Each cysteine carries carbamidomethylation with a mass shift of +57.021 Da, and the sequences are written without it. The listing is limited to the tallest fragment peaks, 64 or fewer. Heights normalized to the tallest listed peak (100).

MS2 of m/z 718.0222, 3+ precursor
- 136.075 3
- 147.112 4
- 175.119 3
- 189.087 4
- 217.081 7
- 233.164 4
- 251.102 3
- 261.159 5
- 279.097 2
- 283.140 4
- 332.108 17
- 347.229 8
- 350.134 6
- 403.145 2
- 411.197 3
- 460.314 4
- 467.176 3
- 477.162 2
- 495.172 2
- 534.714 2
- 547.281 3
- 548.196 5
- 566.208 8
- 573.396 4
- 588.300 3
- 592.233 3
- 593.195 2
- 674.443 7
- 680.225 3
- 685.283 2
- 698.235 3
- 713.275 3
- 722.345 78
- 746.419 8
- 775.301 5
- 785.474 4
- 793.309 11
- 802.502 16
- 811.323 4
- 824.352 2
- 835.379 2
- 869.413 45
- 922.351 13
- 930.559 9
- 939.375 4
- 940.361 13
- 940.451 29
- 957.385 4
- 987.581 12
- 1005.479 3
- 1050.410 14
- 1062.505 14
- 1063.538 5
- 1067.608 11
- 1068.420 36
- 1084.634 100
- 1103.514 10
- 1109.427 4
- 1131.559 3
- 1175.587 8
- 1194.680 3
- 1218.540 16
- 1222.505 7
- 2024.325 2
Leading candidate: EDDGGHSLEQPGQQTLISLK, 0.99
Modified residues: none; Elemental formula: C90H146N26O35; Monoisotopic mass: 2151.0444 Da; Precursor error: +0.2 ppm; Intensity explained: 51%; Cleavages seen: 12 of 19; From protein: Lymphocyte-specific protein 1 (Lsp1, P19973); Observed mass: 2151.045 Da; Residues the ladder does not order: E1-S7, S18-L19
Annotation:
147.112,y1
347.229,y3
460.314,y4
573.396,y5
674.443,y6
802.502,y7
930.559,y8
987.581,y9
1084.634,y10
698.235,b7
811.323,b8
940.361,b9
1068.420,b10
534.714,b10++
1222.505,b12
785.474,y7-NH3
1067.608,y10-NH3
1194.680,y11-H2O
593.195,b6-H2O
680.225,b7-H2O
793.309,b8-H2O
922.351,b9-H2O
1050.410,b10-H2O
217.081,a2
332.108,a3
283.140,QPG internal
411.197,QPGQ internal

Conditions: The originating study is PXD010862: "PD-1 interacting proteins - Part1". The sample was obtained from Mus musculus. Sample conditions: material: CD4+ effector T cells; extract: Strep-Tactin affinity purification of PD-1 complexes. The sample was digested using trypsin. What were the spectra measured on? Orbitrap Fusion Lumos. Multiply charged fragments may be listed at their singly charged m/z, since the data were charge-deconvoluted.